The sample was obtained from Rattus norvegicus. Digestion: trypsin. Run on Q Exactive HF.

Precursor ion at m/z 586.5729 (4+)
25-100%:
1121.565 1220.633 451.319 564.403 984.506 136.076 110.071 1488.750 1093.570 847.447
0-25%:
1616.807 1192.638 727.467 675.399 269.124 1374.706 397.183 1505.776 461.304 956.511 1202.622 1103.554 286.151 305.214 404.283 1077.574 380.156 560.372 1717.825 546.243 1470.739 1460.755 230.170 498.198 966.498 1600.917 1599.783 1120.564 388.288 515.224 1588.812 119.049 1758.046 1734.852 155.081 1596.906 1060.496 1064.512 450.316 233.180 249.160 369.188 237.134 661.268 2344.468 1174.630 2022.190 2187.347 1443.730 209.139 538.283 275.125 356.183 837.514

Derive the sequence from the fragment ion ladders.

At charge 4+, a precursor m/z of 586.5729 gives a neutral mass of 2342.262 Da.

y ions: C-terminus first, starting mass water plus a proton (19.018):
y1 451.319: +432.301 = K(+304.21)
y2 564.403: +113.084 = L/I
y3 727.467: +163.064 = Y
Subtracting the last y ion from MH+: 1615.80 = a gap that this step does not resolve

b series (read from the N-terminus; start 1.007, a proton):
b1 404.283: +403.276 = V with the terminal +304.21
b2 461.304: +57.021 = G
b3 560.372: +99.068 = V
b4 675.399: +115.027 = tentatively D
b6 847.447: +172.048 = a gap that fits D + G (order open)
b7 984.506: +137.059 = H
b8 1121.565: +137.059 = H
b9 1220.633: +99.068 = V
b11 1374.706: +154.073 = a gap that fits G + P (order open)
b12 1488.750: +114.044 = N
b13 1616.807: +128.057 = Q
From the last b ion to the whole peptide (MH+, less water): 708.45 = a gap that this step does not resolve

The steps fix [+304.2071]-VGV<115.027><172.048>HHV<154.073>NQYLK[+304.2071], where a mass stands for residues that they leave open. Mass does not tell L from I, so L stands for either.

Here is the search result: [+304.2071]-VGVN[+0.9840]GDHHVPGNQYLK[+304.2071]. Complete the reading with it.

N[+0.9840] accounts for the 115.027 gap (calc. 115.027).
GD accounts for the 172.048 gap (calc. 172.048).
PG accounts for the 154.073 gap (calc. 154.074).
The peptide's calculated mass is 2342.263 Da.

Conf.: confident, 99%
Interpreted peaks: imm. H = 110.07; imm. Y = 136.08; int. PG = 155.08; int. HV-CO = 209.14; int. HV = 237.13; int. PGN = 269.12; int. HH = 275.13; whole tag = 305.21; int. PGNQ = 397.18; b1 = 404.28; y1 = 451.32; b2 = 461.30; b3 = 560.37; y2 = 564.40; b4 = 675.40; y3 = 727.47; y4-H2O = 837.51; b6 = 847.45; a7 = 956.51; b7-H2O = 966.50; b7 = 984.51; a8 = 1093.57; b8-H2O = 1103.55; b8 = 1121.57; a9 = 1192.64; b9-H2O = 1202.62; b9 = 1220.63; b11 = 1374.71; a12 = 1460.76; b12-H2O = 1470.74; b12 = 1488.75; a13 = 1588.81; b13-NH3 = 1599.78; b13 = 1616.81